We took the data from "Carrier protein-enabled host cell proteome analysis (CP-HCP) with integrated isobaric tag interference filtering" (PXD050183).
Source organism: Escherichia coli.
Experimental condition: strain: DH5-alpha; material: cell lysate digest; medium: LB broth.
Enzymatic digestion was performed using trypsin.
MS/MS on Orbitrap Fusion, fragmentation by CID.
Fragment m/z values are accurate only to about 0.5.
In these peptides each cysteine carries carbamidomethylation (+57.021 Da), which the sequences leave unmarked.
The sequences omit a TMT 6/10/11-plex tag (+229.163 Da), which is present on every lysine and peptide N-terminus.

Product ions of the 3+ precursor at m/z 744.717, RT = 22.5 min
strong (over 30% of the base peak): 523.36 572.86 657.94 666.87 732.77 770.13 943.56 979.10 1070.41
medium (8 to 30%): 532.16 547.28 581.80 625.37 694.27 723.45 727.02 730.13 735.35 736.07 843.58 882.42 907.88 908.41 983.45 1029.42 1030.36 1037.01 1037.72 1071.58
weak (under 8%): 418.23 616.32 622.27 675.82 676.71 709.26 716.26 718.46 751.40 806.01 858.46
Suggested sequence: HIAAPNETVSTMGFEAATR - confident
Mods: only the fixed ones
Theoretical neutral mass: 2231.1208 Da
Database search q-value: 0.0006
From protein: Beta-ketoacyl-[acyl-carrier-protein] synthase III (fabH, P0A6R2)
Protein positions: 43-61
Organism: Escherichia coli
Measured neutral mass: 2231.129 Da
Order not shown by the fragments: H1-A4, P5-V9
Peak annotations: y4 418.23; a3 523.36; y5 547.28; b9-18^2+ 572.86; b9^2+ 581.80; b10-18^2+ 616.32; b4 622.27; b10^2+ 625.37; b11-18^2+ 666.87; b11^2+ 675.82; y6 694.27; y7 751.40; b13^2+ 770.13; y15^2+ 806.01; b14^2+ 843.58; y8 882.42; b15^2+ 907.88; b16^2+ 943.56; b17^2+ 979.10; y9 983.45; b18^2+ 1029.42; y10 1070.41; y10 isotope 1071.58